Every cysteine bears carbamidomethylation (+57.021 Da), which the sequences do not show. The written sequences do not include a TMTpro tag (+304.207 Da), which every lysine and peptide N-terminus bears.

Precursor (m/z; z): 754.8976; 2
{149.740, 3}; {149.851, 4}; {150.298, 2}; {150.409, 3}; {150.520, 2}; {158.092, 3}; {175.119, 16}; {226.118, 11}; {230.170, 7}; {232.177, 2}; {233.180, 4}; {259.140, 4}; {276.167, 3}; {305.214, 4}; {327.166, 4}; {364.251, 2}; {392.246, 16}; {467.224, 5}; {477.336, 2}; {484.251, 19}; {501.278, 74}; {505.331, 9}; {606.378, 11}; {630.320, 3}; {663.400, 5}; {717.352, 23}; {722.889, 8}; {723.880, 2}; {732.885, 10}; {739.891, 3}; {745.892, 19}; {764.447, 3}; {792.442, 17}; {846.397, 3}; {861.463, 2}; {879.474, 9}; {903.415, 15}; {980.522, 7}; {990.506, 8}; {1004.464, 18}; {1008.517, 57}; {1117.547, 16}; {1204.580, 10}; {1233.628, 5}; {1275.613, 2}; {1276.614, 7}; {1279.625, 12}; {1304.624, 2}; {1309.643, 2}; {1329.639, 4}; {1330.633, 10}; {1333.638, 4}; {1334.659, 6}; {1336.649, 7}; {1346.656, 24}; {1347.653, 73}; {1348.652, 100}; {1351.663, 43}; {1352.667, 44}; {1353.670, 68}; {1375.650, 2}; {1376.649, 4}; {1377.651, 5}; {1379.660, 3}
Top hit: SLTGESEPQTR (firm, 99%)
Formula: C56[13C]7H106N16[15N]2O24
Explained intensity: 45%
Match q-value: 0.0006
Measured neutral mass: 1507.781 Da
Peptide ends: one end was not made by the enzyme
Fragment annotation: 158.092 is y1-NH3, 175.119 is y1, 226.118 is int. PQ, 259.140 is y2-NH3, 276.167 is y2, 305.214 is intact tag, 327.166 is int. PQT, 364.251 is a1, 392.246 is b1, 477.336 is a2, 484.251 is y4-NH3, 501.278 is y4, 505.331 is b2, 606.378 is b3, 630.320 is y5, 663.400 is b4, 717.352 is y6, 745.892 is p-H2O²⁺, 764.447 is a5, 792.442 is b5, 846.397 is y7, 861.463 is b6-H2O, 879.474 is b6, 903.415 is y8, 980.522 is a7, 990.506 is b7-H2O, 1004.464 is y9, 1008.517 is b7, 1117.547 is y10, 1233.628 is b9

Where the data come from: Sample species: Mus musculus. Proteolysis: trypsin. Fragmentation | HCD.